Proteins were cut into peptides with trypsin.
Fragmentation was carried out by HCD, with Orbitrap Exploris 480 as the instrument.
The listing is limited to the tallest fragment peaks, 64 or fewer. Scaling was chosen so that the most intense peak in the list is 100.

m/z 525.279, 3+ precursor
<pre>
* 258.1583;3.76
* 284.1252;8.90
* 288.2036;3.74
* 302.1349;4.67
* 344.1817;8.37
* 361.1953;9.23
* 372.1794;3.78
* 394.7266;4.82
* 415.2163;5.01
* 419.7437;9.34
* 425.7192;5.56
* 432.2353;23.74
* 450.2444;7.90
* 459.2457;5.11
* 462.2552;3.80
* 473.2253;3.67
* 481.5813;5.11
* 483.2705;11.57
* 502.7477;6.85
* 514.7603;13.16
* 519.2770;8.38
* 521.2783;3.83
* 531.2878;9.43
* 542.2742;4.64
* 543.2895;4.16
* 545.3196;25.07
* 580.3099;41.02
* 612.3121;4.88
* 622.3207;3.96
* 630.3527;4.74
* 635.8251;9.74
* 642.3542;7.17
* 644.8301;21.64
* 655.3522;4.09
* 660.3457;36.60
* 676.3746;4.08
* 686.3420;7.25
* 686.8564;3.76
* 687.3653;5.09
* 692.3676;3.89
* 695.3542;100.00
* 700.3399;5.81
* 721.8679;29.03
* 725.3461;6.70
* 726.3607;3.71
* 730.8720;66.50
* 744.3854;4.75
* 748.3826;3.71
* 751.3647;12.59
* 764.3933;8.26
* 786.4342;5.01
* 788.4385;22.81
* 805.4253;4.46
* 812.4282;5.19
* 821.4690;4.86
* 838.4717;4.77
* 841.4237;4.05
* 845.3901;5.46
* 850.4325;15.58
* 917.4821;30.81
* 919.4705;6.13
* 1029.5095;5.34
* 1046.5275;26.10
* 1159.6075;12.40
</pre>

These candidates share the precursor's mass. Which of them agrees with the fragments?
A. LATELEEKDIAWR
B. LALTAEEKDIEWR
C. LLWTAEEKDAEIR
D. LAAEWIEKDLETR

Result: A, LATELEEKDIAWR.

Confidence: 99%
Peak identities: 284.1252 int(ATE-H2O); 302.1349 int(ATE); 344.1817 int(TEL); 361.1953 y2; 372.1794 int(ELE); 394.7266 y6^2+; 415.2163 b4; 432.2353 y3; 450.2444 y7-H2O^2+; 459.2457 y7^2+; 473.2253 int(TELE); 514.7603 y8-H2O^2+; 519.2770 precursor-H2O^3+; 545.3196 y4; 580.3099 y9^2+; 635.8251 y10-H2O^2+; 644.8301 y10^2+; 660.3457 y5; 686.3420 y11-H2O^2+; 695.3542 y11^2+; 721.8679 y12-H2O^2+; 730.8720 y12^2+; 788.4385 y6; 917.4821 y7; 1029.5095 b9; 1046.5275 y8; 1159.6075 y9